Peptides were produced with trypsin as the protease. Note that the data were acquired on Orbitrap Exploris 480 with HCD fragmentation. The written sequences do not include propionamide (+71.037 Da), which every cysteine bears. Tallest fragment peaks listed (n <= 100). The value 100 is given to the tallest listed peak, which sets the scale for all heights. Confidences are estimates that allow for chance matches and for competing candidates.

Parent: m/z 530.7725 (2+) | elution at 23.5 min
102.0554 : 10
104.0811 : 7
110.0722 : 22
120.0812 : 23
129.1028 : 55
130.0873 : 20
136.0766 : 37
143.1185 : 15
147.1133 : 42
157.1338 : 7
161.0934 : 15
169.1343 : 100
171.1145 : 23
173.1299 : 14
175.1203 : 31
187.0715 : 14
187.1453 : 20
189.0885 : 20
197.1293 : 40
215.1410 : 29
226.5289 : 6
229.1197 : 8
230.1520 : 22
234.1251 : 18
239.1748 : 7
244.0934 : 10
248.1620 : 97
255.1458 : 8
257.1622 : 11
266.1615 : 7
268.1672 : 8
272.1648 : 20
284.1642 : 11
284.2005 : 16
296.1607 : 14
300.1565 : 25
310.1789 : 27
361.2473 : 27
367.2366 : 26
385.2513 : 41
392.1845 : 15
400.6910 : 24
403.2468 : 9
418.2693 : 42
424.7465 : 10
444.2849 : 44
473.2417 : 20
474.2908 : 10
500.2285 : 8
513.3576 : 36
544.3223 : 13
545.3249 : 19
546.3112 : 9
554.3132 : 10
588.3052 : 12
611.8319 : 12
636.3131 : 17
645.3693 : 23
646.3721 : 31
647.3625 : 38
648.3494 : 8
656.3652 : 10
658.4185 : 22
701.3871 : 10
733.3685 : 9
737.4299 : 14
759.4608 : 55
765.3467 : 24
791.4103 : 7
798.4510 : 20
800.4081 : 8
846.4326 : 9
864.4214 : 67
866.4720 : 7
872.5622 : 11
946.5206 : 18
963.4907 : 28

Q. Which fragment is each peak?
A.
* 147.1133 = y1 +K
* 310.1789 = y2 +Y
* 473.2417 = y3 +Y
* 636.3131 = y4 +Y
* 765.3467 = y5 +E
* 864.4214 = y6 +V
* 963.4907 = y7 +V
* 197.1293 = b2 +PV
* 588.3052 = b5 +VEY
* 129.1028 = y1-H2O
* 130.0873 = y1-NH3
* 733.3685 = b6-H2O
* 169.1343 = a2
* 392.1845 = internal-VEY
* 102.0554 = immonium E
* 136.0766 = immonium Y

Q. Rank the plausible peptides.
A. PVVEYYYK, probability 99%

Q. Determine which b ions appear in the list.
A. b2 and b5.

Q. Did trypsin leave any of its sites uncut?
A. No, none.

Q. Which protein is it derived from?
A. Phosphoribosylaminoimidazole-succinocarboxamide synthase (purC, A0A6N7ITM2, Desulfofundulus thermobenzoicus), residues 116 to 123; number of other genes with the same peptide: 1.

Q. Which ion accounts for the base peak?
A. m/z 169.1343 represents a2, namely the first 2 residues (PV), charge 1+, minus CO.